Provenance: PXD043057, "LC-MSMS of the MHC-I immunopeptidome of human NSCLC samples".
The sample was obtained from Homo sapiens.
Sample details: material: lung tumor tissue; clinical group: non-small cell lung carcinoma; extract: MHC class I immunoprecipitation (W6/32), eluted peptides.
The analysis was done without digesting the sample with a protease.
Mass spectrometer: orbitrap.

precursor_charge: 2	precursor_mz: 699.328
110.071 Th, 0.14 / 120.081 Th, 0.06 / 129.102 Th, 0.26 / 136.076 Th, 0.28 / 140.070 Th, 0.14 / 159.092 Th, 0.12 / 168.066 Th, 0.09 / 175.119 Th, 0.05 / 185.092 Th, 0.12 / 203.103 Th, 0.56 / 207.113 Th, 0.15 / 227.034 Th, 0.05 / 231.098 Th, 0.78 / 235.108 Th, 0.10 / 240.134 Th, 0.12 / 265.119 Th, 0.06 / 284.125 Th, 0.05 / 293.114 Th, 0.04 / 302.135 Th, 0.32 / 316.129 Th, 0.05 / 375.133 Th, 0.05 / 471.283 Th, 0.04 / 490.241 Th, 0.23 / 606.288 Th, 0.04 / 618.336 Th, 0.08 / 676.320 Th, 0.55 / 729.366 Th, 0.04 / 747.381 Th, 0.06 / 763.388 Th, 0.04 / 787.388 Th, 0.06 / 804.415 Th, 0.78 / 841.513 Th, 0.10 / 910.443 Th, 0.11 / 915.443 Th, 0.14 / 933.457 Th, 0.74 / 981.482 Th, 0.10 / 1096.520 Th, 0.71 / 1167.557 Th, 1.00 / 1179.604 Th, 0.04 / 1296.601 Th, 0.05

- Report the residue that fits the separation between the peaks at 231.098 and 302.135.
  With a residue mass of 71.037, alanine (A) matches the gap of 71.037.

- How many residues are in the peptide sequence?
  Number of residues: 10.

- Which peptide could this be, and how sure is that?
  TEAYEKWREW, 0.99

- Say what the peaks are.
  {"1167.557": "y8", "231.098": "b2", "804.415": "y5", "933.457": "y6", "1096.520": "y7", "203.103": "a2", "676.320": "y4", "302.135": "b3", "136.076": "imm Y", "490.241": "y3", "207.113": "int AY-CO", "915.443": "y6-H2O", "159.092": "imm W", "235.108": "int AY", "787.388": "y5-NH3", "265.119": "int YE-CO", "316.129": "y2-H2O", "1296.601": "y9", "284.125": "b3-H2O", "293.114": "int YE", "471.283": "int KWR"}

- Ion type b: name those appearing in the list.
  b2 and b3.

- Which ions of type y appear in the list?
  y3, y4, y5, y6, y7, y8 and y9.

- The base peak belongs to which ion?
  Peak at m/z 1167.557, assigned y8: the last 8 residues (AYEKWREW), charge 1+.